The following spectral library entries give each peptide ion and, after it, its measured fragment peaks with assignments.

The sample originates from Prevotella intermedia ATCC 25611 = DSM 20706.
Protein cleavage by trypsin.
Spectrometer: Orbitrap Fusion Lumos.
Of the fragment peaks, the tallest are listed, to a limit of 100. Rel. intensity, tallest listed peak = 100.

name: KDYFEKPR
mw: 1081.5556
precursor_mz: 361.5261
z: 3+
peak_mz: [84.045,84.081,86.097,102.055,110.072,120.081,129.103,130.087,136.077,139.806,147.114,171.114,174.481,175.120,178.248,185.166,193.327,221.080,227.104,233.094,234.996,240.135,251.105,255.147,269.683,272.174,279.099,283.146,292.406,338.696,350.661,385.235,390.168,400.270,406.636,437.516,529.314,575.356,619.544,623.352,664.714,672.409,675.896,676.384]
RelativeIntensity: [9,100,33,21,14,55,76,6,23,5,10,17,6,35,8,20,5,7,14,8,7,7,38,16,6,66,12,11,7,16,8,12,15,27,7,7,32,6,6,8,6,14,7,39]
ion: ["Imm-E-H2O","Imm-K-NH3",null,"Imm-E",null,"Imm-F",null,null,"Imm-Y",null,null,null,null,"y1",null,null,null,null,"b2-NH3",null,null,null,null,"y2-NH3",null,"y2",null,null,null,"y5++",null,null,"b3-NH3","y3",null,null,"y4",null,null,null,null,null,null,"y5"]
Probability: 99%

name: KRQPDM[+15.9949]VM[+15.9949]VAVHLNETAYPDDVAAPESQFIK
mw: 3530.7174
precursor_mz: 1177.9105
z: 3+
peak_mz: [110.071,129.102,130.086,147.113,160.647,166.501,171.319,188.157,189.148,227.103,309.702,314.135,322.694,328.114,331.163,365.194,399.186,407.265,414.197,415.593,442.195,554.998,561.269,569.255,589.261,622.358,625.343,644.332,649.365,649.675,666.863,680.862,684.335,698.864,702.350,712.861,723.403,737.406,761.386,769.403,794.425,801.384,826.424,826.937,843.450,848.453,858.947,890.945,891.452,900.466,903.984,909.477,913.985,919.489,927.968,932.465,935.984,936.982,941.472,942.476,944.988,967.986,976.991,977.493,990.529,1012.520,1026.521,1044.526,1058.525,1089.594,1123.049,1133.061,1135.915,1156.913,1159.657,1172.908,1190.571,1195.671,1204.621,1222.067,1222.570,1223.653,1272.613,1275.129,1279.164,1287.657,1289.647,1310.647,1319.649,1342.646,1416.702,1423.697,1492.704,1579.760,1580.765,1651.806,1751.850,1772.684,1861.743,1995.916]
RelativeIntensity: [17,12,5,11,5,5,5,6,5,12,6,9,6,13,6,7,7,12,7,7,15,7,8,8,19,24,24,8,13,6,13,21,7,7,13,14,13,14,6,14,10,7,11,19,10,95,27,8,13,18,8,12,8,33,8,14,10,19,12,16,31,15,18,25,25,13,42,13,34,12,10,10,9,23,7,9,15,8,15,8,19,23,9,10,10,20,8,25,12,12,100,8,9,20,23,13,11,8,8,12]
ion: ["Imm-H","y1-H2O","y1-NH3","y1",null,null,null,null,null,"int. PE",null,"int. PES",null,"int. PDD",null,"int. HLN",null,"y3",null,null,"int. PESQ",null,null,"int. PDDVAA","int. PESQF","y5","b5","b11++",null,null,null,null,null,null,"int. PESQFI","b12++",null,null,null,"b13++",null,null,"b14++",null,null,"y7",null,"b15++","b15++ 13C",null,null,null,null,"y8",null,"b16-H2O++",null,null,"b16++",null,null,"b17-H2O++","b17++","b17++ 13C","y9",null,null,null,"b18++","y10","y20++",null,null,null,null,null,null,null,"y11","b21++","b21++ 13C","b11-CH4SO",null,null,null,"b11",null,null,"y12","b24++","y13",null,null,"y14","y14 13C",null,"y16",null,null,null]
Probability: 99%

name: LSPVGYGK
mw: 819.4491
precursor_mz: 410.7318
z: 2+
peak_mz: [72.080,73.531,75.062,79.313,84.080,84.743,86.096,92.002,96.493,102.296,110.071,117.145,120.081,120.755,125.107,129.102,130.086,136.076,138.055,146.693,147.113,155.118,157.097,157.133,167.082,169.133,170.223,173.128,175.119,178.240,183.103,185.092,185.128,186.124,197.128,201.123,204.134,219.079,220.084,254.150,275.208,276.171,301.913,310.674,331.581,367.198,376.192,389.219,417.213,422.277,424.220,446.237,489.277,492.244,517.275,522.788,523.288,537.303,620.340,636.372,707.373,709.365,721.365]
RelativeIntensity: [14,4,4,4,18,4,100,3,3,3,6,4,19,4,6,38,12,10,8,3,16,10,5,34,5,42,4,49,6,5,3,5,14,8,20,29,29,4,6,16,6,7,4,72,3,16,5,14,8,5,66,6,6,7,5,4,45,7,46,20,10,9,6]
ion: ["Imm-V",null,null,null,"Imm-K-NH3",null,"Imm-L/I",null,null,null,null,null,null,null,null,"y1-H2O","y1-NH3","Imm-Y",null,null,"y1",null,"int. VG",null,"int. SP-H2O","int. PV-CO",null,"a2",null,null,null,"int. SP",null,"y2-H2O","int. PV","b2","y2",null,null,"int. PVG",null,null,null,"y6++",null,"y3",null,null,"int. PVGY",null,"y4",null,null,null,null,null,"y5",null,"y6",null,"y7",null,null]
Probability: 99%

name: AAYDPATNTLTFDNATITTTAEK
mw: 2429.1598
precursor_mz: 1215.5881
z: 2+
peak_mz: [115.087,126.055,129.102,136.076,141.102,143.081,147.065,147.113,150.055,165.076,168.066,169.097,173.092,204.087,206.021,216.098,240.135,245.042,248.032,252.135,258.145,270.145,276.156,279.098,284.053,284.125,299.135,305.064,306.146,311.172,317.146,347.193,350.135,353.064,357.177,366.178,367.162,370.090,384.152,384.188,385.172,394.090,412.101,412.220,421.172,430.112,430.231,447.188,448.122,448.241,467.226,468.211,485.237,497.237,518.226,549.289,580.310,589.262,598.321,600.264,632.326,650.336,658.426,681.357,690.311,745.352,763.422,773.452,804.353,864.468,887.391,905.403,935.505,961.452,996.504,1000.473,1018.482,1046.567,1049.548,1119.542,1146.562,1147.556,1158.560,1164.574,1294.626,1304.620,1311.642,1384.651,1394.678,1395.673,1412.689,1525.773,1530.708,1546.703,1626.820,1692.761,1740.864,1838.818,1841.915,1842.907]
RelativeIntensity: [8,11,5,26,9,13,10,6,9,11,42,20,5,5,10,8,8,8,15,15,9,22,11,25,13,13,6,5,6,6,6,18,10,5,5,9,9,10,5,17,7,7,7,9,18,7,5,9,53,25,23,6,12,6,9,30,10,13,8,5,5,76,5,8,13,7,20,8,8,22,7,6,25,5,6,6,5,59,42,5,6,7,6,60,6,10,39,22,6,6,48,20,26,61,13,100,11,20,5,6]
ion: ["a2",null,"y1-H2O","Imm-Y","int. PA-CO","b2",null,"y1",null,null,null,"int. PA","int. AT",null,null,"int. TN",null,null,null,"int. PAT-H2O","y2-H2O","int. PAT","y2","int. YD",null,"int. DPA","int. TNT-H2O",null,"b3",null,"int. TNT","y3","int. AYD",null,null,null,null,null,null,"int. PATN","int. DPAT",null,null,null,"b4",null,"y4-H2O","int. AYDP",null,"y4",null,null,"int. PATNT",null,"b5","y5",null,"b6","int. PATNTL",null,"y6-H2O","y6",null,null,"b7",null,"y7",null,"b8","y8","b9-H2O","b9","y9",null,"y19-H2O++","b10-H2O","b10",null,"y10","b11","y11-H2O","y11-NH3",null,"y11","y12-NH3",null,"y12",null,"y13-H2O","y13-NH3","y13","y14",null,null,"y15",null,"y16",null,"y17","y17 13C"]
Probability: 99%

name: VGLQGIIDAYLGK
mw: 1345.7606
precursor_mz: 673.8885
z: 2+
peak_mz: [89.345,97.990,98.770,100.631,101.071,125.447,128.619,129.102,141.337,141.727,143.118,146.746,157.097,159.092,171.114,178.248,179.155,179.356,204.134,242.150,264.583,267.886,270.182,283.130,287.208,292.056,299.171,317.218,322.933,327.855,339.138,389.976,398.240,399.801,433.619,438.234,551.320,633.325,651.039,666.348,756.501,765.336,779.429,827.613,892.514,949.535,1060.566,1077.596,1247.696]
RelativeIntensity: [5,5,5,6,15,8,9,12,7,8,15,9,11,12,11,29,9,8,28,19,10,10,16,11,19,9,26,16,9,10,10,13,17,11,11,12,21,17,10,49,10,11,68,13,17,100,39,16,14]
ion: [null,null,null,null,"Imm-Q",null,null,"a2",null,null,"int. GL-CO",null,"b2",null,"int. GL",null,null,null,"y2","int. LQ",null,null,"b3",null,null,null,"int. GLQ","y3",null,null,null,null,"b4",null,null,"b5-NH3","y5",null,null,"y6",null,null,"y7",null,"y8","y9","y10-NH3","y10","y12"]
Probability: 99%